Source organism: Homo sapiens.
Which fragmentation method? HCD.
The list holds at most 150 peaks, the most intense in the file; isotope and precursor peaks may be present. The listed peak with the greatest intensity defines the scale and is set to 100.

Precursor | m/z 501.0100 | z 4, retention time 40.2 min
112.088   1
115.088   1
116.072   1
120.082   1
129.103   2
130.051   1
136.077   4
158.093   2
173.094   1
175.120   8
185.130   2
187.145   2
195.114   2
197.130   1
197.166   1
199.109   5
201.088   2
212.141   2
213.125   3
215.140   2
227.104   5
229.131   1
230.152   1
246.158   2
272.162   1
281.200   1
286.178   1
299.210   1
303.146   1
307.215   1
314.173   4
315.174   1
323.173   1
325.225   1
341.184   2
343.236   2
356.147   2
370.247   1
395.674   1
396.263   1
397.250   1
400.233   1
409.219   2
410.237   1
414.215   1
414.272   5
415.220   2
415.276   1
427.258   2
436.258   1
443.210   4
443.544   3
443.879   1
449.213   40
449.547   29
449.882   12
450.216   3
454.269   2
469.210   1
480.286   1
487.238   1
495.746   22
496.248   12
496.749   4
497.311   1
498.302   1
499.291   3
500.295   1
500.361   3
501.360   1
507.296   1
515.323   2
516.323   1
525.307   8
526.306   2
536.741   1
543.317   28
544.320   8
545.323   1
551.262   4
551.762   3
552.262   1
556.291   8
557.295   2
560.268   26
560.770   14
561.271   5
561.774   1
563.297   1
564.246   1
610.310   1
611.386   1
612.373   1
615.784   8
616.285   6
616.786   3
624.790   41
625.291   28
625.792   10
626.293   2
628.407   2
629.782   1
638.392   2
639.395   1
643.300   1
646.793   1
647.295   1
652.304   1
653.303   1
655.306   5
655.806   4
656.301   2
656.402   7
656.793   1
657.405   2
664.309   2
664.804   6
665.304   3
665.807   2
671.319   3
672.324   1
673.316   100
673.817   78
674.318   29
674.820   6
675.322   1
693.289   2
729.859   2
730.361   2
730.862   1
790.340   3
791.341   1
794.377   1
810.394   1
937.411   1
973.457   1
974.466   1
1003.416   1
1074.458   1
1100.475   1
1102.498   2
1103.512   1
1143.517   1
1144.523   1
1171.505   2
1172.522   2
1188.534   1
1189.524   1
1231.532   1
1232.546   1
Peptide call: KTLAELPEEYRDFYAR [high]
Theoretical neutral mass: 2000.0003 Da
Explained intensity: 89%
Protein match: tRNA wybutosine-synthesizing protein 5 (TYW5, A2RUC4)
Location: 284-299
Taxon: Homo sapiens
Residues whose order the peaks leave open: K1-T2
Interpreted peaks: y1 = 175.120, y2 = 246.158, y3 = 409.219, y4 = 556.291, y5 = 671.319, y6^2 = 414.215, y7^2 = 495.746, y8^2 = 560.268, y9^2 = 624.790, y10^2 = 673.316, y10^3 = 449.213, y11^2 = 729.859, y12^2 = 794.377, b2 = 230.152, b3 = 343.236, b4 = 414.272, b5 = 543.317, b5^2 = 272.162, b6 = 656.402, y1-NH3 = 158.093, y2-NH3 = 229.131, y5-H2O = 653.303, y6-NH3 = 810.394, y7-NH3 = 973.457, y8-NH3 = 1102.498, y8-H2O^2 = 551.262, y9-H2O^2 = 615.784, y10-H2O^2 = 664.309, y10-NH3^2 = 664.804, b2-H2O = 212.141, b2-NH3 = 213.125, b3-H2O = 325.225, b4-H2O = 396.263, b4-NH3 = 397.250, b5-H2O = 525.307, b6-H2O = 638.392, a5 = 515.323, a6 = 628.407, int. AE-CO = 173.094, int. LA = 185.130, int. TL-CO = 187.145, int. TL-H2O = 197.130, int. PE-CO = 199.109, int. AE = 201.088, int. TL = 215.140, int. PE = 227.104, int. TLA = 286.178, int. LAE = 314.173, int. PEE = 356.147, int. TLAE = 415.220, int. LAEL = 427.258, int. EYRD = 564.246, int. PEEYRD = 790.340, immonium R-NH3 = 112.088, immonium F = 120.082, immonium Y = 136.077, int. LAE 13C = 315.174, b4 13C = 415.276, y10^3 13C = 449.547, y10^3 13C2 = 449.882, y10^3 13C3 = 450.216, y7^2 13C = 496.248, y7^2 13C2 = 496.749, a5 13C = 516.323, b5-H2O 13C = 526.306, b5 13C = 544.320, b5 13C2 = 545.323, y8-H2O^2 13C = 551.762, y8-H2O^2 13C2 = 552.262, y4 13C = 557.295, y8^2 13C = 560.770, y8^2 13C2 = 561.271, y8^2 13C3 = 561.774, y9-H2O^2 13C = 616.285, y9-H2O^2 13C2 = 616.786, y9^2 13C = 625.291, y9^2 13C2 = 625.792, y9^2 13C3 = 626.293, b6-H2O 13C = 639.395, b6 13C = 657.405, y10-NH3^2 13C = 665.304, y10-NH3^2 13C2 = 665.807, y5 13C = 672.324, y10^2 13C = 673.817, y10^2 13C2 = 674.318, y10^2 13C3 = 674.820, y11^2 13C = 730.361, y11^2 13C2 = 730.862, int. PEEYRD 13C = 791.341, y7-NH3 13C = 974.466